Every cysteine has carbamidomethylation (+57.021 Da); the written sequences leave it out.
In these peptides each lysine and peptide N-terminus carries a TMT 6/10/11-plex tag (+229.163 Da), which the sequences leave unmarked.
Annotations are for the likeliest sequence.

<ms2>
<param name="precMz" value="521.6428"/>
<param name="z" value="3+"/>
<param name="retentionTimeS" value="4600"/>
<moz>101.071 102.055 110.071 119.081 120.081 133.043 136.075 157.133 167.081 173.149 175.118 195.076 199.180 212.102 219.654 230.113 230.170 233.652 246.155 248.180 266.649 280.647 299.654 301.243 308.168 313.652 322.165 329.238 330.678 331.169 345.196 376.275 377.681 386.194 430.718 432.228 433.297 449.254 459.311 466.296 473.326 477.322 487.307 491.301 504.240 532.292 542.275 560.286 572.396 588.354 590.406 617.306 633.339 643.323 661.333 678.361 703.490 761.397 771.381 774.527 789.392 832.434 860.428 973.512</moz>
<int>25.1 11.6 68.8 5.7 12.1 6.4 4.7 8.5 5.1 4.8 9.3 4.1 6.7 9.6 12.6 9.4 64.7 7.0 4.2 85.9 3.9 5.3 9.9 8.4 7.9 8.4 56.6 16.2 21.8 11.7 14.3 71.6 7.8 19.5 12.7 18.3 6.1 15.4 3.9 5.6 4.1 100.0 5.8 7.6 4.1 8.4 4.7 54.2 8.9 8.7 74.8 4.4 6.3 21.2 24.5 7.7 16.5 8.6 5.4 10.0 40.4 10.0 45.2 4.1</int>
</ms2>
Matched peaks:
ion	m/z
y1+	376.275
y2+	477.322
y3+	590.406
y4+	703.490
y5+	774.527
b1+	345.196
b2+	432.228
b3+	560.286
b4+	661.333
b5+	789.392
b6+	860.428
b7+	973.512
y2-H2O+	459.311
y3-H2O+	572.396
b3-H2O+	542.275
b4-H2O+	643.323
b5-H2O+	771.381
a3+	532.292
a4+	633.339
a5+	761.397
a6+	832.434
internal-QT-H2O	212.102
internal-QT	230.113
immonium Q	101.071
whole tag	230.170
Best match: DSQTQAILTK
Est. probability: 99%
Close rivals: none
Error: -1.0 ppm | Matched intensity: 56% | Bonds covered: 9 of 9 | Protein match: COP9 signalosome complex subunit 1 (Gps1, Q99LD4) | Protein positions: 219-228 | Organism: Mus musculus | Residues whose order the peaks leave open: none

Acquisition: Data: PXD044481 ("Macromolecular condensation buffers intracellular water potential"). Sample origin: Mus musculus. Conditions of this sample: material: primary lung fibroblasts; tmt channels: control, hypoosmotic, hyperosmotic, low temperature, high temperature (duplicates) mixed in one run. Enzyme: trypsin. Fragmentation was carried out by HCD, with Q Exactive as the instrument.